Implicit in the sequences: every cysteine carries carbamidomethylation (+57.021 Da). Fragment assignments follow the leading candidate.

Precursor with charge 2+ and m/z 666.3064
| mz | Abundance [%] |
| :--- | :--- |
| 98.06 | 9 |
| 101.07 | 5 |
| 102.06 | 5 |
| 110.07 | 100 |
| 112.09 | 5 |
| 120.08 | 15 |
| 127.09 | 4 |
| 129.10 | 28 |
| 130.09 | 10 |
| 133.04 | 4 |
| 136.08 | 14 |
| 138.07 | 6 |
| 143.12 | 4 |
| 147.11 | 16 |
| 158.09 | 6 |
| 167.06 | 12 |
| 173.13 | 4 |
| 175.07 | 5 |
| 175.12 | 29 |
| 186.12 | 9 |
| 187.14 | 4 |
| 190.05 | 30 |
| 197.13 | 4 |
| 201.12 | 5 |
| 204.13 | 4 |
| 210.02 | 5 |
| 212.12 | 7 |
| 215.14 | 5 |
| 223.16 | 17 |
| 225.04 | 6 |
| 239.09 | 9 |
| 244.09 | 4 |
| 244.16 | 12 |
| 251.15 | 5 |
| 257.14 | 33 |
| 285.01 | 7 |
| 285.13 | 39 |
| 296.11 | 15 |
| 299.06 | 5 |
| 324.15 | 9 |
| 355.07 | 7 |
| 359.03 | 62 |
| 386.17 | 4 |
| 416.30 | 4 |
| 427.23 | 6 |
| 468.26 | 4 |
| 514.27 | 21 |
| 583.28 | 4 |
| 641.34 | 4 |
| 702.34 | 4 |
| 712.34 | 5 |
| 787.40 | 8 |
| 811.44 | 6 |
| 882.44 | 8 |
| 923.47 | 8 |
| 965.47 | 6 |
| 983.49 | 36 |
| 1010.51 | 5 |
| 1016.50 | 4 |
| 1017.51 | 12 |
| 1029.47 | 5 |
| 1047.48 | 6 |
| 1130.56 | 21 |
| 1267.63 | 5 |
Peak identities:
* 175.12 = y1
* 514.27 = y5
* 1047.48 = y10
* 285.13 = b2
* 158.09 = y1-NH3
* 712.34 = y7-CH4SO
* 882.44 = y9-CH4SO
* 983.49 = y10-CH4SO
* 1029.47 = y10-H2O
* 1130.56 = y11-CH4SO
* 257.14 = a2
* 110.07 = Imm-H
* 112.09 = Imm-R-NH3
* 120.08 = Imm-F
Proposed peptide: HFTAVM[+15.9949]DNGPAR (prob. 90%)
Calculated mass: 1330.6088 Da
Error: -7.9 ppm
Explained intensity: 43%
Bond coverage: 3 of 11
Observed mass: 1330.598 Da
Order not fixed by the main ion series: H1-F2, T3-D7, N8-A11

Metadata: Material from Schistosoma mansoni was analysed. Sample conditions: material: male head; time: adult, 45 days after mouse infection; sex: male. The proteins were cleaved with trypsin.